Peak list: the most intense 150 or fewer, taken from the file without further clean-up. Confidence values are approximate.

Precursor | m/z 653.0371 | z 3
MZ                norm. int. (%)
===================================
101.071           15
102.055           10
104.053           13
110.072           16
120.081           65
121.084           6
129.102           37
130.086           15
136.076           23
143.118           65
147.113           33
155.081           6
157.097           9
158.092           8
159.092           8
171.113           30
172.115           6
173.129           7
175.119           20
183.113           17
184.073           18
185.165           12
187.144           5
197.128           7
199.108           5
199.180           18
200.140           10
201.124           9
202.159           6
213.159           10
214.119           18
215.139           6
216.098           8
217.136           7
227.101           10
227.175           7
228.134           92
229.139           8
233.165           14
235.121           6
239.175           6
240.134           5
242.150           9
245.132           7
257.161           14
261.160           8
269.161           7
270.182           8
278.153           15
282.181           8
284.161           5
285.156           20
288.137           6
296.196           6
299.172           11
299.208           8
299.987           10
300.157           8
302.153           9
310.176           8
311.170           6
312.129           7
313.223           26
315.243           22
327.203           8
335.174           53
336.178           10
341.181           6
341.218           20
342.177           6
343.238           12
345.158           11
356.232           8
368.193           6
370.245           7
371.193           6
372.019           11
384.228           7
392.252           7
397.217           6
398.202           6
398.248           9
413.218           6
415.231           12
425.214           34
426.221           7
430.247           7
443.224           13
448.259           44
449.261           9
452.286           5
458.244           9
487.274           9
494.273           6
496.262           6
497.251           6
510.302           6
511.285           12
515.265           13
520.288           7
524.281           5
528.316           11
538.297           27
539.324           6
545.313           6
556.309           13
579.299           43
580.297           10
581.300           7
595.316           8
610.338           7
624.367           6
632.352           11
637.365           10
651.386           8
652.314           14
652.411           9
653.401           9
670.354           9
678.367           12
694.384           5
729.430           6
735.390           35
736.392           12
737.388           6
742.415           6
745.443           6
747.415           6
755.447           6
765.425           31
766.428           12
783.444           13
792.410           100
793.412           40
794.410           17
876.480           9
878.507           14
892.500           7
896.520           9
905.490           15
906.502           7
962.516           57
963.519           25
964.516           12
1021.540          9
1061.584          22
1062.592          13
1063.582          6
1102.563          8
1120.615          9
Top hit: GGLIGGTGGLIVGLGGVMLGMK
Estimated probability: 0.99
Mods: none | Molecular formula: C86H153N23O24S2 | Precursor error: -0.3 ppm | Matched intensity: 58% | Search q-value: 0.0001 | Species: Neurospora crassa | Neutral mass: 1956.089 Da | Residues whose order the peaks leave open: G1-L3, G5-T7
Peak assignments: immonium M at 104.053, y1-H2O at 129.102, y1-NH3 at 130.086, int(GL-CO) at 143.118, y1 at 147.113, int(VG) at 157.097, int(GL) at 171.113, int(GL) isotope at 172.115, int(IV-CO) at 185.165, int(LI-CO) at 199.180, a3 at 200.140, int(IV) at 213.159, int(GGV) at 214.119, int(GGT) at 216.098, int(ML-CO) at 217.136, int(LI) at 227.175, b3 at 228.134, b3 isotope at 229.139, int(ML) at 245.132, int(IVG) at 270.182, y2 at 278.153, int(GLGG) at 285.156, int(GVM) at 288.137, int(MLG) at 302.153, a4 at 313.223, int(VGLG) at 327.203, y3 at 335.174, y3 isotope at 336.178, b4 at 341.218, int(GGVM) at 345.158, y4-H2O at 430.247, y4 at 448.259, y4 isotope at 449.261, a7 at 528.316, b7-H2O at 538.297, b7 at 556.309, y5 at 579.299, y5 isotope at 580.297, y5 2nd isotope at 581.300, b8-H2O at 595.316, b9 at 670.354, y6 at 678.367, y7 at 735.390, y7 isotope at 736.392, b10-H2O at 765.425, b10-H2O isotope at 766.428, y8 at 792.410, y8 isotope at 793.412, y8 2nd isotope at 794.410, b11-H2O at 878.507, b11 at 896.520, y9 at 905.490, y10 at 962.516, y10 isotope at 963.519, y10 2nd isotope at 964.516, y11 at 1061.584, y11 isotope at 1062.592

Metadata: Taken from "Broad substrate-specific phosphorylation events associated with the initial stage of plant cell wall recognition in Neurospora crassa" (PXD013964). Sample source (organism): Neurospora crassa. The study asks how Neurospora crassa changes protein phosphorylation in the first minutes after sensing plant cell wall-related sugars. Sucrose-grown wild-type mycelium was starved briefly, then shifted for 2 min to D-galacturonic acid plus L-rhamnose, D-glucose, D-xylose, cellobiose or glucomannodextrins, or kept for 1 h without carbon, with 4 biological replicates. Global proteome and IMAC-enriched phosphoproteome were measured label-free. Sample conditions: strain: FGSC 2489; genotype: wild type; medium: Vogel's salts, pre-grown on 2% sucrose; treatment: glucomannodextrins; dose: 2 mM; time: 2 minute. The protein sample was treated with trypsin for digestion. Data were collected on Q Exactive.